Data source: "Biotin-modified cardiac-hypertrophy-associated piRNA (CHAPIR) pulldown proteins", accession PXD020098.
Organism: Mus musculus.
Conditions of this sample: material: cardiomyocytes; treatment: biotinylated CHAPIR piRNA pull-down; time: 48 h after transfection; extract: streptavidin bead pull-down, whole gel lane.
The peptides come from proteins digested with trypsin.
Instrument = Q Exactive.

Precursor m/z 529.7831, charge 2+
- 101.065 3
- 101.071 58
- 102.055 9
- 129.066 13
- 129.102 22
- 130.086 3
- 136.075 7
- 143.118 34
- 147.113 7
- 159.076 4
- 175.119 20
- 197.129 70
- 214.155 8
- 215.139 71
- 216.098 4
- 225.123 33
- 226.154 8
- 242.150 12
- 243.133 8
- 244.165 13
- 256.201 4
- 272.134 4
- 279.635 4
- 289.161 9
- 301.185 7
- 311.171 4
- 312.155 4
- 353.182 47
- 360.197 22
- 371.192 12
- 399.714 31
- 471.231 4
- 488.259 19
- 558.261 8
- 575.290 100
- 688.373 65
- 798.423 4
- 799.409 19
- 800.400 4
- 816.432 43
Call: EIQLSQANR - 0.99
Mods: none; Molecular formula: C43H75N15O16; Theoretical neutral mass: 1057.5516 Da; Mass error: +0.0 ppm; Intensity explained: 75%; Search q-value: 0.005; Cleavage: one end was not made by the enzyme
Marked peaks: 101.071 = immonium Q, 102.055 = a1, 175.119 = y1, 214.155 = int. IQ-28, 215.139 = a2, 216.098 = int. SQ, 225.123 = b2-18, 242.150 = int. IQ, 243.133 = b2, 272.134 = y2-17, 279.635 = y5-17^2+, 289.161 = y2, 353.182 = b3-18, 360.197 = y3, 371.192 = b3, 399.714 = y7-18^2+, 471.231 = y4-17, 488.259 = y4, 558.261 = y5-17, 575.290 = y5, 688.373 = y6, 798.423 = y7-18, 799.409 = y7-17, 816.432 = y7